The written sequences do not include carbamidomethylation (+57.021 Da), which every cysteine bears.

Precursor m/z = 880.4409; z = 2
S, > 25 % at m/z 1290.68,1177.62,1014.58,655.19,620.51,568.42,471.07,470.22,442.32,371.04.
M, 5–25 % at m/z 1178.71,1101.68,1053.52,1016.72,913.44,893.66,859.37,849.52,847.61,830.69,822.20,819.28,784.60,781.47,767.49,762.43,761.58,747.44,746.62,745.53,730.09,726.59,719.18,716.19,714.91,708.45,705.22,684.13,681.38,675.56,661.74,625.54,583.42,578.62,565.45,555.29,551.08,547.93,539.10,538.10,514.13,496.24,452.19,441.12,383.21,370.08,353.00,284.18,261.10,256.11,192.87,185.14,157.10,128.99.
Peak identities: y2 +NK at 261.10, y5 +PPL at 568.42, y6 +S at 655.19, y7 +E at 784.60, y8 +E at 913.44, y9 +T at 1014.58, y10 +Y at 1177.62, y11 +I at 1290.68, b2 +SP at 185.14, b3 +A at 256.11, b4 +D at 371.04, b5 +V at 470.22, b6 +I at 583.42, b8 +YT at 847.61, y7-NH3 at 767.49, b5-H2O at 452.19, b6-H2O at 565.45, a2 at 157.10, a5 at 442.32, a6 at 555.29, y10 M+1 at 1178.71
Putative peptide: SPADVIYTEESPPLNK
Reliability: 99%
Mods: none; Molecular formula: C78H122N18O28; Bonds covered: 11 of 15

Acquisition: The digestion used trypsin. Instrument and fragmentation method: Orbitrap Fusion, HCD. MS2 resolution: low (0.5 m/z tolerance).